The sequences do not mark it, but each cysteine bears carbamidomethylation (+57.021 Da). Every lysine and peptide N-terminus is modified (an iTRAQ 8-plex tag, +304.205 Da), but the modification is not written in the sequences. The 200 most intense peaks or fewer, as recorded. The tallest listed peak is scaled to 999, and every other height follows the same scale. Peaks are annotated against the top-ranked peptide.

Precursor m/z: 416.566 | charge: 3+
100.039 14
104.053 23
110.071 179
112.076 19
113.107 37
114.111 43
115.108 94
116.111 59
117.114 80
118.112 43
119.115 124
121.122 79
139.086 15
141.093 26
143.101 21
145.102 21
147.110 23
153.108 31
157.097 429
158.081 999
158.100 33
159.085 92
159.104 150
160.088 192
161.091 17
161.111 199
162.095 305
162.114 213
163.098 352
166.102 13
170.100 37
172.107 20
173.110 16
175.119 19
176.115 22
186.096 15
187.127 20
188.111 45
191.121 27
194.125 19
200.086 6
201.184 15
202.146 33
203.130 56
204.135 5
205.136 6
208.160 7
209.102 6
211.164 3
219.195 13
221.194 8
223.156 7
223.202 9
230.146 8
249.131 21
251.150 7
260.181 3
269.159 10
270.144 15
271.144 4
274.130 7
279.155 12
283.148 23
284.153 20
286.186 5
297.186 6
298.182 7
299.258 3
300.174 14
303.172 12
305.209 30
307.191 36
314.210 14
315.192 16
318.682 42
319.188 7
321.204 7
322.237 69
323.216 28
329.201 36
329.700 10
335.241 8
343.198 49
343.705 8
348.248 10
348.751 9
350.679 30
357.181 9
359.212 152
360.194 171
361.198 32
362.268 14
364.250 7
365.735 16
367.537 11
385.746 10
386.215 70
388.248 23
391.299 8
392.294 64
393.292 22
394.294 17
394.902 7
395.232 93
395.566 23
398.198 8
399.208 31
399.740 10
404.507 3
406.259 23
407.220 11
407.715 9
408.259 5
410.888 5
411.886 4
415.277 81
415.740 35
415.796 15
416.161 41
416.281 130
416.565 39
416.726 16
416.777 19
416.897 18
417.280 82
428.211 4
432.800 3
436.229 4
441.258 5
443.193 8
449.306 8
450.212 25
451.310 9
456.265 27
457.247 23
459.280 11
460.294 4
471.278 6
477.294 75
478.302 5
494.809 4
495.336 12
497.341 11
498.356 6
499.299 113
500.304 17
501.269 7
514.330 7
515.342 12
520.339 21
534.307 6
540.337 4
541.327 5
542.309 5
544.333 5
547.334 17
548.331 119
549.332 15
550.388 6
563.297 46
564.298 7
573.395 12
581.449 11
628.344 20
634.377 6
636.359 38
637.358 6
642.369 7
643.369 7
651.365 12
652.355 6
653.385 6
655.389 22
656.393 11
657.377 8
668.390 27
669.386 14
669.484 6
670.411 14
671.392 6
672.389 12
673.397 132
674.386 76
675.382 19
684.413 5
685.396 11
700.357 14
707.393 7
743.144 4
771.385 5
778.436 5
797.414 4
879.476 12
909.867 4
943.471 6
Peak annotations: 175.119 (y1); 303.172 (y2); 450.212 (y3); 563.297 (y4); 700.357 (y5); 350.679 (y5 2+); 771.385 (y6); 406.259 (b1); 477.294 (b2); 548.331 (b3); 685.396 (b4); 343.198 (b4 2+); 399.740 (b5 2+); 386.215 (y3-CH4SO); 499.299 (y4-CH4SO); 636.359 (y5-CH4SO); 318.682 (y5-CH4SO 2+); 707.393 (y6-CH4SO); 459.280 (b2-H2O); 449.306 (a2); 520.339 (a3); 395.232 (prec-CH4SO 3+); 410.888 (prec-NH3 3+); 416.565 (prec 3+); 104.053 (imm M); 110.071 (imm H); 305.209 (cleaved tag); 113.107 (reporter ion); 114.111 (reporter ion); 115.108 (reporter ion); 116.111 (reporter ion); 117.114 (reporter ion); 118.112 (reporter ion); 119.115 (reporter ion); 121.122 (reporter ion); 395.566 (prec-CH4SO 3+ isotope); 416.897 (prec 3+ isotope); 478.302 (b2 isotope); 500.304 (y4-CH4SO isotope); 549.332 (b3 isotope); 564.298 (y4 isotope); 637.358 (y5-CH4SO isotope)
Possible peptides:
* TAAHLM(ox)QR (90%)
Elemental formula: C45[13C]7H90N17[15N]O15S | Share of listed intensity explained: 24% | Bonds covered: 7 of 7 | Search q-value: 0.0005 | From protein: proteasome endopeptidase complex (PHATRDRAFT_51691, B7FUL2) | Protein positions: 102-109

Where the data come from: The sample under study is from Phaeodactylum tricornutum. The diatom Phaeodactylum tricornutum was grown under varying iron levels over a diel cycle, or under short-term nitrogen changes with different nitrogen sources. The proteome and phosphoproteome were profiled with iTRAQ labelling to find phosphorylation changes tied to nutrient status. The sample: material: cells. The digestion used trypsin. The measurements were made on LTQ Orbitrap Velos.